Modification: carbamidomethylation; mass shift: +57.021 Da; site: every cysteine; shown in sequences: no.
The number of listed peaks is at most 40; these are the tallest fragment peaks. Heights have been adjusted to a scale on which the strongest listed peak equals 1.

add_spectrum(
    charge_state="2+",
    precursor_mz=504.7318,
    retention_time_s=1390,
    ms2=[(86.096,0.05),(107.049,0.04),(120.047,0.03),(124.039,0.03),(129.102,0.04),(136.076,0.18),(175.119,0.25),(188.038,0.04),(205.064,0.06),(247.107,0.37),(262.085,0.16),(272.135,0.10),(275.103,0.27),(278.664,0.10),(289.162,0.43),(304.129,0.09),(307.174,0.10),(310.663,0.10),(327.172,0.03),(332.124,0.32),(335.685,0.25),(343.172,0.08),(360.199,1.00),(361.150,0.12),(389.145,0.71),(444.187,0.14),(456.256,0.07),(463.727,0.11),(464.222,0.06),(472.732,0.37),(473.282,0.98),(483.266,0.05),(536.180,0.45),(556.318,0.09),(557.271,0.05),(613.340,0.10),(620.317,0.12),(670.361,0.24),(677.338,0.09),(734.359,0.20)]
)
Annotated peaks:
175.119: y1 +R
289.162: y2 +N
360.199: y3 +A
473.282: y4 +L
620.317: y5 +M(+15.99)
310.663: y5++
677.338: y6 +G
734.359: y7 +G
275.103: b2 +(-18.01)-EY
332.124: b3 +G
389.145: b4 +G
536.180: b5 +M(+15.99)
272.135: y2-NH3
343.172: y3-NH3
456.256: y4-NH3
556.318: y5-CH4SO
278.664: y5-CH4SO++
613.340: y6-CH4SO
670.361: y7-CH4SO
247.107: a2
304.129: a3
361.150: a4
472.732: precursor-CH4SO++
205.064: int(GM(+15.99))
262.085: int(GGM(+15.99))
86.096: imm L/I
136.076: imm Y
Plausible peptides:
  (-18.01)-EYGGM(+15.99)LANR | more likely than not

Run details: organism=Prevotella intermedia ATCC 25611 = DSM 20706. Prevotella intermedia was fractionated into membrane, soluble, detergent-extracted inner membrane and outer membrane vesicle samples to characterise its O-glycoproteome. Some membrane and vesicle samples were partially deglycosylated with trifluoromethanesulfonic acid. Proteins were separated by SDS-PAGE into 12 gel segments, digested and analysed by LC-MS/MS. Experimental condition: strain: ATCC 25611. Cleaved with trypsin. Run on Orbitrap Fusion Lumos.